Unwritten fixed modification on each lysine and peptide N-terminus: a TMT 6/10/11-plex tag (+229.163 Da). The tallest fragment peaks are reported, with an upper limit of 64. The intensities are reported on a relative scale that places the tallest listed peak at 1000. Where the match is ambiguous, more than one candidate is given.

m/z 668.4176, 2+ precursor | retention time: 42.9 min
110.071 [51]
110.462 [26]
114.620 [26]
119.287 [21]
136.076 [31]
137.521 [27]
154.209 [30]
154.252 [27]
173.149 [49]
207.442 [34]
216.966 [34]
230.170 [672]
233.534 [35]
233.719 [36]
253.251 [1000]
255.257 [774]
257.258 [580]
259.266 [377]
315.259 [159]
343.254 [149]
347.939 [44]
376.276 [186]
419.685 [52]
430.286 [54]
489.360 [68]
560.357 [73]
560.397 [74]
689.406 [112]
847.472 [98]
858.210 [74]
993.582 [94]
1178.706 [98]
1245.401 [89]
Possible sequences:
* ISSATSAIK (high)
Molecular formula: C53[13C]8H108N12[15N]2O18; Matched intensity: 32%; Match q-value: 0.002; Source protein: ArsA/GET3 Anion-transporting ATPase-like domain-containing protein (KIW84_064933, A0A9D4WDL9); Protein positions: 264-272; Neutral mass: 1334.821 Da; Residues the ladder does not order: S3-T5
What each peak is: 230.170 cleaved tag, 376.276 y1, 315.259 a1, 343.254 b1, 689.406 b5, 847.472 b7, 993.582 y8, 560.397 y3, 489.360 y2, 430.286 b2

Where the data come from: Origin (species): Lathyrus oleraceus subsp. oleraceus. Sample details: material: seed protein isolate. Protein digestion was performed with trypsin. The peptides were measured on Q Exactive.